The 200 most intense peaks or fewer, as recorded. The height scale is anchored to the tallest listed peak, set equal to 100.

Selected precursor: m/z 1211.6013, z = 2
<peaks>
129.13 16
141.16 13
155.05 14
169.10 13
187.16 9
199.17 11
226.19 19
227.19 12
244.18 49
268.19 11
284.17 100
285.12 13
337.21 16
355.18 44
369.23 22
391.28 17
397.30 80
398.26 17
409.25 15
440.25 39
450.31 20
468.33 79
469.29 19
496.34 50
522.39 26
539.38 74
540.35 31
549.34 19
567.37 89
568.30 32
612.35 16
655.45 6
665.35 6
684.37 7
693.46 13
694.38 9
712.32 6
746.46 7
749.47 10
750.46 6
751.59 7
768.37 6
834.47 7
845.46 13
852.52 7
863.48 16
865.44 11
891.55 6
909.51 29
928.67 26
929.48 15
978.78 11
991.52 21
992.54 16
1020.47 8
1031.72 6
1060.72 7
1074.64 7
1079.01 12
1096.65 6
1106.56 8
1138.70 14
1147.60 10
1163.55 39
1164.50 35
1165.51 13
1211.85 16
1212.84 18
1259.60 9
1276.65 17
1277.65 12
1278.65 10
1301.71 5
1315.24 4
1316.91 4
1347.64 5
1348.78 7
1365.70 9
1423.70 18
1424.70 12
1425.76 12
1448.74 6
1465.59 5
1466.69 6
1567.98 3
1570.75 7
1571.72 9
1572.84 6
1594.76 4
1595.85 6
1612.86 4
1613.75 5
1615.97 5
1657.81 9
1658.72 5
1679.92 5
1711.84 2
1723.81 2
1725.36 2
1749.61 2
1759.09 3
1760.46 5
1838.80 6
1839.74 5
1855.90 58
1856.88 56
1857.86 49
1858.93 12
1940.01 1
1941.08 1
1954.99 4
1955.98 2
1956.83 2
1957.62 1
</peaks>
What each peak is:
y2 +PK	244.18
y3 +F	391.28
y7	749.47
y8 +N	863.48
y9 +Q	991.52
y10 +D	1106.56
y11 +G	1163.55
y12 +I	1276.65
y13 +F	1423.70
y13++	712.32
y14 +F	1570.75
y15 +S	1657.81
y17 +PT	1855.90
y17++	928.67
y18 +V	1954.99
b2 +AP	169.10
b3 +G	226.19
b4 +E	355.18
b5 +L	468.33
b6 +V	567.37
b9 +PTS	852.52
b13	1316.91
y1-H2O	129.13
y8-H2O	845.46
y17-NH3	1838.80
b4-H2O	337.21
b5-H2O	450.31
b6-H2O	549.34
b9-H2O	834.47
a2	141.16
a5	440.25
a6	539.38
b12 or y12-NH3	1259.60
b5 isotope	469.29
b6 isotope	568.30
y7 isotope	750.46
y9 isotope	992.54
y11 isotope	1164.50
y12 isotope	1277.65
y13 isotope	1424.70
y15 isotope	1658.72
y17-NH3 isotope	1839.74
y17 isotope	1856.88
y18 isotope	1955.98
Suggested sequence: APGELVPTSFFIGDQNGEATFPK
ID confidence: 99%
PTMs: none
Elemental formula: C111H164N26O35
Calculated mass: 2421.1852 Da
Precursor mass error: +1.2 ppm
Bonds covered: 16 of 22
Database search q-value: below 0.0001
Residues whose order the peaks leave open: A1-P2, P7-T8, G17-T20, P22-K23

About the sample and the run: This sample is of Mus musculus origin. Conditions of this sample: strain: Swiss; material: brain synaptic membrane fraction; time: postnatal day 15; extract: immunoprecipitation, on-bead tryptic digest. The digestion used trypsin. MS/MS on Orbitrap Fusion Lumos, fragmentation by HCD. Fragment masses are of low resolution, good to about 0.5 m/z.